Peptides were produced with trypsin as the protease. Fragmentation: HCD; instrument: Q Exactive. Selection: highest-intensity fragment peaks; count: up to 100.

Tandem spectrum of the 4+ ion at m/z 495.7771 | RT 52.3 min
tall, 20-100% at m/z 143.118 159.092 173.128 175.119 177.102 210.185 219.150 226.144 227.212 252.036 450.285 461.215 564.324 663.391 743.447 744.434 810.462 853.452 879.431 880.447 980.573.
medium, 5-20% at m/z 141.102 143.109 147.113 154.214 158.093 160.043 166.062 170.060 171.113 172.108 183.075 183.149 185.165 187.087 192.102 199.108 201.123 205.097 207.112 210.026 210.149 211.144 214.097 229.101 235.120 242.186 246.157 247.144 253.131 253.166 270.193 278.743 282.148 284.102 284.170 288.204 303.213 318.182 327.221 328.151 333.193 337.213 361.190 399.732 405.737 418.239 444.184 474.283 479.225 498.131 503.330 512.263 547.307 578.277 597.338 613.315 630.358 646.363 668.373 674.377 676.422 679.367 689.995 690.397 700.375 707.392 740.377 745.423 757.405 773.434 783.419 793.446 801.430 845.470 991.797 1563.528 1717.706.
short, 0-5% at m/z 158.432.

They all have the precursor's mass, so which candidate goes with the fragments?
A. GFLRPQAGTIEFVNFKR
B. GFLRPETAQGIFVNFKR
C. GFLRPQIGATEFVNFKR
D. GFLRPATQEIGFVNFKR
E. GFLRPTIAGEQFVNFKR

B
The b and y ions that match come to 10 for A, 13 for B, 10 for C, 11 for D and 10 for E.

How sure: secure
Interpreted peaks:
y1+: 175.119
y2+: 303.213
y3+: 450.285
y4+: 564.324
y5+: 663.391
y6+: 810.462
y6++: 405.737
y8+: 980.573
b2+: 205.097
b3+: 318.182
b4+: 474.283
b6+: 700.375
b7+: 801.430
y1-NH3+: 158.093
y4-NH3+: 547.307
y5-NH3+: 646.363
y6-NH3+: 793.446
b2-H2O+: 187.087
b7-H2O+: 783.419
b14-NH3++: 757.405
a2+: 177.102
a7+: 773.434
int PET: 328.151
int FVN: 361.190